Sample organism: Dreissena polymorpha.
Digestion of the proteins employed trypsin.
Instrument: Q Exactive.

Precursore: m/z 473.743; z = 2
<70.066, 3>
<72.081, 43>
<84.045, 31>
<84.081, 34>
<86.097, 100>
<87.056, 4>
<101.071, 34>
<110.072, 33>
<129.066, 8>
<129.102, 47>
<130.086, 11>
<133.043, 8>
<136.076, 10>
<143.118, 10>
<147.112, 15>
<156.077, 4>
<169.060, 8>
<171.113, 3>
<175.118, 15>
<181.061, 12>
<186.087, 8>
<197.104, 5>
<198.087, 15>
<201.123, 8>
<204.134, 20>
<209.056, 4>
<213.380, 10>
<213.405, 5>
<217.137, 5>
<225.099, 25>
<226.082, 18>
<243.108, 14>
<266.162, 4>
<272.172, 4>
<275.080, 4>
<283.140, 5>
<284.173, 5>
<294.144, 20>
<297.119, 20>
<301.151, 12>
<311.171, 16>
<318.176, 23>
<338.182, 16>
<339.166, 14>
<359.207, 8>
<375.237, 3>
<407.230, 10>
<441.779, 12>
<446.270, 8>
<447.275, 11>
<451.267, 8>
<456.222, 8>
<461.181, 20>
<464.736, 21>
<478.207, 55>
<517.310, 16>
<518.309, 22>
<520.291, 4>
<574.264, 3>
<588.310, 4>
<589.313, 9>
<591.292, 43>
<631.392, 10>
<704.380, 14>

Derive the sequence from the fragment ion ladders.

The uncharged mass of the precursor at m/z 473.743 (2+) is 945.471 Da.

y series, reading in from the C-terminus, initial value water plus a proton (19.018):
y1 147.112: +128.094 = K
y2 204.134: +57.022 = G
y3 318.176: +114.042 = N
y4 478.207: +160.031 = C(+57.02)
y5 591.292: +113.085 = L/I
y6 704.380: +113.088 = L/I
From: last y ion; to: whole peptide (MH+); difference: 242.10 = a gap consistent with N + Q

The steps fix [242.10]LLC(+57.02)NGK, where a mass stands for residues that they leave open. Read L as L or I.

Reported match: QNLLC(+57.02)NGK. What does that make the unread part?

- QN: calculated 242.102, observed 242.10
Calculated mass 945.470 Da; observed 945.471 Da.

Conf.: very high
Annotated peaks: [(147.112, "y1"), (204.134, "y2"), (318.176, "y3"), (478.207, "y4"), (591.292, "y5"), (704.380, "y6"), (243.108, "b2"), (129.102, "y1-H2O"), (130.086, "y1-NH3"), (301.151, "y3-NH3"), (461.181, "y4-NH3"), (574.264, "y5-NH3"), (225.099, "b2-H2O"), (226.082, "b2-NH3"), (338.182, "b3-H2O"), (339.166, "b3-NH3"), (451.267, "b4-H2O"), (101.071, "a1"), (464.736, "prec-H2O(2+)"), (275.080, "internal-C(+57.02)N"), (84.045, "imm. Q-NH3"), (84.081, "imm. K-NH3"), (86.097, "imm. L/I"), (87.056, "imm. N"), (133.043, "imm. C(cam)")]